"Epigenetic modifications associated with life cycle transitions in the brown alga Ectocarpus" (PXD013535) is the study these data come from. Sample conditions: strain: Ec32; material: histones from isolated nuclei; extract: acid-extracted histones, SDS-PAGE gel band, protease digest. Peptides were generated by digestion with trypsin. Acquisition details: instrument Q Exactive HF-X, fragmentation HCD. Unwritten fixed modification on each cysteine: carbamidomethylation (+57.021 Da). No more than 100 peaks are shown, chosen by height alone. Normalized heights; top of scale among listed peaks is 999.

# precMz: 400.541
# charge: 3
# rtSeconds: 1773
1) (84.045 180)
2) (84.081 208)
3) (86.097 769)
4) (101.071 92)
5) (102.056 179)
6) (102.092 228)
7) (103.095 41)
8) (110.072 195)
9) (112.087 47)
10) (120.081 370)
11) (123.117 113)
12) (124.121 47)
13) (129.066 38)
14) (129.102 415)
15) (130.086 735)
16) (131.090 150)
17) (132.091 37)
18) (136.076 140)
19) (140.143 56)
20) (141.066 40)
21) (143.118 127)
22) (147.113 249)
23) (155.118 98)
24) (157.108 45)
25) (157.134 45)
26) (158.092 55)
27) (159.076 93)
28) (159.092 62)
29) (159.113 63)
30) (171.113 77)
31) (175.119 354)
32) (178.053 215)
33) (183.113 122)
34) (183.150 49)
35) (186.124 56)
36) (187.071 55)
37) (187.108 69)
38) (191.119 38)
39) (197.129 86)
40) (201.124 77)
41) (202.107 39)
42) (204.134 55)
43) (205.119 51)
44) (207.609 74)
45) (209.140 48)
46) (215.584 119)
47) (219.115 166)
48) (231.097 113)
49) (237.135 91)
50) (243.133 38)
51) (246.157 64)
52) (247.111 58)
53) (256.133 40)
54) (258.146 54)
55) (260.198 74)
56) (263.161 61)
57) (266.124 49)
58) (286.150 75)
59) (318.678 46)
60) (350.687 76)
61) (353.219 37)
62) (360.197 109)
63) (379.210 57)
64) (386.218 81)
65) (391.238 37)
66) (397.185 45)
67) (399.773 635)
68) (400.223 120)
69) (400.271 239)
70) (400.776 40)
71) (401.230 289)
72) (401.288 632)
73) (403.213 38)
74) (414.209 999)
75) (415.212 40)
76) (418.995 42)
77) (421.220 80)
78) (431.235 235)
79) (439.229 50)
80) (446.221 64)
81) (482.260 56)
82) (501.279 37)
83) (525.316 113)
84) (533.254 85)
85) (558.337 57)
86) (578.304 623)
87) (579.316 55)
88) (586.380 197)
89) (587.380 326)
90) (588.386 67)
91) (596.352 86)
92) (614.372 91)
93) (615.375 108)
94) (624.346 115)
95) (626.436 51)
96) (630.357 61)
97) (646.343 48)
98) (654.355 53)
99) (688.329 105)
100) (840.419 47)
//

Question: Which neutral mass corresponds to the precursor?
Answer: 1198.601 Da, the result of (m/z minus 1.00728) times 3.

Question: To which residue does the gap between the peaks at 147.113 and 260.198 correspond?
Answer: Peak-to-peak difference 113.085; matches leucine or isoleucine (L/I), residue mass 113.084.

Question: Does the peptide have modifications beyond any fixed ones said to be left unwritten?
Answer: Yes. Reportable: oxidation on M1.

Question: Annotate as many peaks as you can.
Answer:
m/z 147.113: y1
m/z 260.198: y2
m/z 525.316: y5
m/z 263.161: y5^2+
m/z 654.355: y6
m/z 840.419: y8
m/z 247.111: b2
m/z 360.197: b3
m/z 129.102: y1-18
m/z 130.086: y1-17
m/z 318.678: y6-18^2+
m/z 183.113: b2-64
m/z 353.219: b4-64
m/z 482.260: b5-64
m/z 219.115: a2
m/z 379.210: parent-64^3+
m/z 266.124: GAH internal
m/z 84.045: imm(E-18)
m/z 84.081: imm(K-17)
m/z 86.097: imm(L/I)
m/z 102.056: imm(E)
m/z 110.072: imm(H)
m/z 131.090: y1-17 M+1
m/z 132.091: y1-17 M+2

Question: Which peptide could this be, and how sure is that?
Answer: M(ox)VLGEEGAHIK
P(correct): 99%
Also possible: none
Further peaks fit a co-eluting peptide: REQPLFANAR (3+), giving y1 175.119, y2 246.157, b2 286.150, b3 414.209, y4 431.235, y5 578.304, b5 624.346